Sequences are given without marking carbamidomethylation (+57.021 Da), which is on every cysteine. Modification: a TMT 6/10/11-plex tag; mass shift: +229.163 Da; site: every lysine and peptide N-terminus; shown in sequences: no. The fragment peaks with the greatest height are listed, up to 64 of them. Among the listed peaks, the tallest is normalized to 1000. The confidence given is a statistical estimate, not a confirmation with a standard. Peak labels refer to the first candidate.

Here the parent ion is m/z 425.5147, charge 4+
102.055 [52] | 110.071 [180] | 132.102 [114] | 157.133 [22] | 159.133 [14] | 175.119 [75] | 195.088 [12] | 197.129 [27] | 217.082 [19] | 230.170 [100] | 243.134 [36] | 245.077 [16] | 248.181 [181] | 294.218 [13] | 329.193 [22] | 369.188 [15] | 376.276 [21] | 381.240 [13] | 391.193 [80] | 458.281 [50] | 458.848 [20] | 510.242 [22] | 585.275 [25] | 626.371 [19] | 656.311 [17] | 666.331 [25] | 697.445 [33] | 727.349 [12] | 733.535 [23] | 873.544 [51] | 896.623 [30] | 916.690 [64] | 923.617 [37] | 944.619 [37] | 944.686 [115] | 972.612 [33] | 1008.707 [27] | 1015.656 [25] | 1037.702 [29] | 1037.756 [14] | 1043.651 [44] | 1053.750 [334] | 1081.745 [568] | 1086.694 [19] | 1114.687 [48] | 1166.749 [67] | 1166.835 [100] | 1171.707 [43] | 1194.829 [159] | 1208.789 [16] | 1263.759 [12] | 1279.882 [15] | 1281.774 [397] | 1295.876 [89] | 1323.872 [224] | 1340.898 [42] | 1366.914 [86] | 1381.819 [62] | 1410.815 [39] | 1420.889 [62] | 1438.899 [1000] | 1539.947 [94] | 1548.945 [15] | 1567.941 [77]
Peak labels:
- immonium E, 102.055
- immonium H, 110.071
- y1, 132.102
- ED-CO internal, 217.082
- whole tag, 230.170
- y2-H2O, 243.134
- ED internal, 245.077
- b1++, 294.218
- a2, 916.690
- b2, 944.686
- a3, 1053.750
- b3, 1081.745
- a4, 1166.835
- b4, 1194.829
- a5, 1295.876
- b5, 1323.872
- b6-H2O, 1420.889
- b6, 1438.899
- a7, 1539.947
- b7, 1567.941
Best candidate: KKHLEDEL (confidence 0.99)
Formula: C68[13C]12H134N15[15N]3O21
Calculated monoisotopic mass: 1698.0285 Da
Error: +0.7 ppm
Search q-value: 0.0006
Protein match: Thioredoxin domain-containing protein 12 (TXNDC12, O95881)
Residues: 165-172
Measured neutral mass: 1698.030 Da
Residues the ladder does not order: none

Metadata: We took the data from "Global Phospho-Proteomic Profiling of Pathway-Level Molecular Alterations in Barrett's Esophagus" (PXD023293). The sample analysed here came from Homo sapiens. Sample details: material: esophageal biopsy; multiplexed: Barrett's esophagus, paired adjacent normal and non-Barrett's control biopsies. The peptides come from proteins digested with trypsin. Recorded on Q Exactive HF-X. The software merged each recognised isotope cluster into one peak at charge 1.